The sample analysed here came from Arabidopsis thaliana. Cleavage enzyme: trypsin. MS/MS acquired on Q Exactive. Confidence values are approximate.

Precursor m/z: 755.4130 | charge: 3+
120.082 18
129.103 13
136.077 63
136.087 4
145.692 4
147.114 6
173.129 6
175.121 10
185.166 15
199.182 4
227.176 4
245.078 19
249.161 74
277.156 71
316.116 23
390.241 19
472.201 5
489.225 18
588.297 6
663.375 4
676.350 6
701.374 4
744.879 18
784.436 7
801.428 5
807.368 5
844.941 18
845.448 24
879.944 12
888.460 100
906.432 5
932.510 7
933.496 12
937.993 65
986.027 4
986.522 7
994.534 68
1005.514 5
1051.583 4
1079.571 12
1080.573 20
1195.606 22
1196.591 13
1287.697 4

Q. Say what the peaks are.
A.
175.121  y1
489.225  y4
588.297  y5
701.374  y6
1195.606  y10
676.350  y11²⁺
744.879  y12²⁺
801.428  y13²⁺
844.941  y14²⁺
888.460  y15²⁺
937.993  y16²⁺
994.534  y17²⁺
277.156  b2
390.241  b3
663.375  b6
472.201  y4-NH3
879.944  y15-NH3²⁺
986.027  y17-NH3²⁺
249.161  a2
199.182  LL-CO internal
227.176  LL internal
120.082  immonium F
136.077  immonium Y
845.448  y14²⁺+i
986.522  y17-NH3²⁺+i

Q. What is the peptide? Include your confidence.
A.
1. YLLVSSLHRPYSFIVPC[+57.0215]GR (99%)

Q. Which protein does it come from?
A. Probable glutamyl endopeptidase, chloroplastic (GEP, Q8VZF3), residues 359 to 377; number of other genes with the same peptide: 4.